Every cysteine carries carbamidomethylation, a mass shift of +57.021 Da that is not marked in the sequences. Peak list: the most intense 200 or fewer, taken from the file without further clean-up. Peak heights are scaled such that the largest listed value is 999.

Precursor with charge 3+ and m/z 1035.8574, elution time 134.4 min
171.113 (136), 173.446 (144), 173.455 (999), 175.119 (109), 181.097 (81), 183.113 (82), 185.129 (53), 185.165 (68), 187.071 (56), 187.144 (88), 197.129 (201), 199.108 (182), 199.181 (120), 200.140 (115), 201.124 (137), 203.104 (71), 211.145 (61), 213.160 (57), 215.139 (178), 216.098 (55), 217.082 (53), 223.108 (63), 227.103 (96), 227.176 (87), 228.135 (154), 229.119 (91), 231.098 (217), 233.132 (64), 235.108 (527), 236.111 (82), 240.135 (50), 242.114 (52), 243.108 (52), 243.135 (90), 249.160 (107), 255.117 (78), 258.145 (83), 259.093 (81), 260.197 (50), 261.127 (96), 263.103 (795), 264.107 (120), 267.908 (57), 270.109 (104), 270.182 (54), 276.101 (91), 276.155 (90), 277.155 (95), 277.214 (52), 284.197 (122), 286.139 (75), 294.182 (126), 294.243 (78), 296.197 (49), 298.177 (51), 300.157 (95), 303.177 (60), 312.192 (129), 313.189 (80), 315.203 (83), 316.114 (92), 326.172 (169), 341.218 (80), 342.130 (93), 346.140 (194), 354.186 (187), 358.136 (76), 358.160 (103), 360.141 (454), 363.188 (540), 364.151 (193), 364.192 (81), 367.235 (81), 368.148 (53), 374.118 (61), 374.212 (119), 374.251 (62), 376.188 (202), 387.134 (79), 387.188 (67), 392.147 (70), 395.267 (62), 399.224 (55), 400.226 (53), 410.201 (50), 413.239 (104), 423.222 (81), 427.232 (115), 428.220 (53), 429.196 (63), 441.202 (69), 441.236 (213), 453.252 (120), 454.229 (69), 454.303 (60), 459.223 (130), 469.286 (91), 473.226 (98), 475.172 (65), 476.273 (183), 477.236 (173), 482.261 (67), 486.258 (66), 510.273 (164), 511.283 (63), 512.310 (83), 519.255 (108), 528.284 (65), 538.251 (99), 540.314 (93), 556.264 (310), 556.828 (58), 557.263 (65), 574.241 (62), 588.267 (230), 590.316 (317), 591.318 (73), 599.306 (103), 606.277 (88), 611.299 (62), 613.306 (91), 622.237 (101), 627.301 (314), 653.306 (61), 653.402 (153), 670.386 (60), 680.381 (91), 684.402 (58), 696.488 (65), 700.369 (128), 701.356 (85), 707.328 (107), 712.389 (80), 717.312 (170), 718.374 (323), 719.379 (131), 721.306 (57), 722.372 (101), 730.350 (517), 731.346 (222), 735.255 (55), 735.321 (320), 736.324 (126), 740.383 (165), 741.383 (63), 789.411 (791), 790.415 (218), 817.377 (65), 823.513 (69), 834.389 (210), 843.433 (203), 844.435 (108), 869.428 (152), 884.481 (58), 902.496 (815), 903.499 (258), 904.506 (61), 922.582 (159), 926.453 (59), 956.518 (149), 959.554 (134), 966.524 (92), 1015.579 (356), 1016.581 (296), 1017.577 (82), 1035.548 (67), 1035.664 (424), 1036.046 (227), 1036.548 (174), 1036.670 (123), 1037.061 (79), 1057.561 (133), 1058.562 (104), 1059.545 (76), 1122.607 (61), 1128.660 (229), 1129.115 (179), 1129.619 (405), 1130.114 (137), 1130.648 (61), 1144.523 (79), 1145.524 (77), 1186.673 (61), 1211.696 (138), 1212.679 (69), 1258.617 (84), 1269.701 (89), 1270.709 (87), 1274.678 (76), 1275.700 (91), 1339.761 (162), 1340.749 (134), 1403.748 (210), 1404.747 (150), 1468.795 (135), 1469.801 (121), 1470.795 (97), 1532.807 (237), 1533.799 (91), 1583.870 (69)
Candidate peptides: {"DFITEEVPTIEDAIEGAM[Oxidation]LIIAQNISEK": "99%"}
Modified residues: oxidation on M18
Theoretical neutral mass: 3104.5475 Da
Precursor error: +0.9 ppm
Measured neutral mass: 3104.550 Da
Residues the ladder does not order: D1-F2, P8-I14, G16-A17, E27-K28
Fragment matches:
276.155	y2
363.188	y3
476.273	y4
590.316	y5
718.374	y6
789.411	y7
902.496	y8
1015.579	y9
1128.660	y10
1275.700	y11
1403.748	y13
1532.807	y14
263.103	b2
376.188	b3
477.236	b4
606.277	b5
735.321	b6
834.389	b7
258.145	y2-18
700.369	y6-18
884.481	y8-18
1211.696	y11-64
1339.761	y13-64
1468.795	y14-64
459.223	b4-18
588.267	b5-18
717.312	b6-18
235.108	a2
707.328	a6
276.101	GAM[Oxidation] internal
294.182	PTI-18 internal
298.177	VPT internal
300.157	DAI internal
312.192	PTI internal
313.189	IAQ internal
316.114	EDA internal
326.172	EVP internal
342.130	TEE-18 internal
358.160	EEV internal
360.141	TEE internal
374.212	M[Oxidation]LI internal
427.232	IAQN internal
429.196	IEDA internal
441.236	PTIE internal
473.226	ITEE internal
556.264	PTIED internal
627.301	PTIEDA internal
236.111	a2 isotope
264.107	b2 isotope
364.192	y3 isotope
557.263	PTIED internal isotope
591.318	y5 isotope
719.379	y6 isotope
736.324	b6 isotope
790.415	y7 isotope
903.499	y8 isotope
904.506	y8 2nd isotope
1016.581	y9 isotope
1017.577	y9 2nd isotope
1404.747	y13 isotope
1469.801	y14-64 isotope
1470.795	y14-64 2nd isotope
1533.799	y14 isotope

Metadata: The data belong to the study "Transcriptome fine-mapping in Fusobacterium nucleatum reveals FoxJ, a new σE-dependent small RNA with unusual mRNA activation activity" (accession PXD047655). This one is from Fusobacterium nucleatum subsp. nucleatum ATCC 23726. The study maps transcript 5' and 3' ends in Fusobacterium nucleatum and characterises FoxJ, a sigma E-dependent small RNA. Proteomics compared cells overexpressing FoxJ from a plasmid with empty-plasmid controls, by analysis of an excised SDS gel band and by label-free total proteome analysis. Gel band excision with in-gel trypsin digestion, or reduction/alkylation, acetone precipitation, Lys-C/trypsin digestion of total protein; nanoLC-MS/MS on Orbitrap Fusion ETD with EASY-nLC 1000; MaxQuant label-free quantification. Sample details: strain: ATCC 23726; material: cells; genome: NZ_CP028109.1. The protease used was trypsin. Fragment spectra were generated by HCD and measured on Orbitrap Fusion.